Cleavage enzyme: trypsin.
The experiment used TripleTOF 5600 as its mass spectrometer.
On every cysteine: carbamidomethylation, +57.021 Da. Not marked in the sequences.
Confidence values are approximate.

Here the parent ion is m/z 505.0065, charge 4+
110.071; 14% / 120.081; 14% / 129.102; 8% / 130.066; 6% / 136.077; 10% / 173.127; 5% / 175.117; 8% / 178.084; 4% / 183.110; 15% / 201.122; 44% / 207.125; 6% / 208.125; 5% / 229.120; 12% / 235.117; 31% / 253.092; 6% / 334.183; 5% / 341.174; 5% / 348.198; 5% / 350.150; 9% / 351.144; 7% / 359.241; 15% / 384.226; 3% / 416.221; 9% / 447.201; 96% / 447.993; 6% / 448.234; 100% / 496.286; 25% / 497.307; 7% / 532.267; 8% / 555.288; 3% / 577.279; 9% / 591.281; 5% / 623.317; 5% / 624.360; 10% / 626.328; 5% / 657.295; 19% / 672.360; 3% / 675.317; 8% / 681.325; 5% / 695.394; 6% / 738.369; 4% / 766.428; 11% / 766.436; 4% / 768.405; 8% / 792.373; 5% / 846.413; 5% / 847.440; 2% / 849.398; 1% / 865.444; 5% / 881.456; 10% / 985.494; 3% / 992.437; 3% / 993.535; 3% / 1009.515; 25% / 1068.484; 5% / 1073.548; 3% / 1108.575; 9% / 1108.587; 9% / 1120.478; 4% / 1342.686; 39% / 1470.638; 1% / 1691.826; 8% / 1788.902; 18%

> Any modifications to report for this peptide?
Modifications to report: none.

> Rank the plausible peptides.
1. EVPPHDPHVQDAAQHALR: 0.99

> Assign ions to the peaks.
175.117 (y1 +R); 359.241 (y3 +AL); 624.360 (y5 +QH); 695.394 (y6 +A); 348.198 (y6^2); 766.428 (y7 +A); 881.456 (y8 +D); 1009.515 (y9 +Q); 1108.587 (y10 +V); 623.317 (y11^2 +H); 1342.686 (y12 +P); 448.234 (y12^3); 532.267 (y14^3 +HD); 1691.826 (y15 +P); 846.413 (y15^2); 1788.902 (y16 +P); 229.120 (b2 +EV); 675.317 (b6); 577.279 (b16^3); 657.295 (b6-H2O); 201.122 (a2); 207.125 (internal PH-CO); 235.117 (internal PH); 253.092 (internal HD); 447.201 (internal PPHD); 110.071 (Imm-H)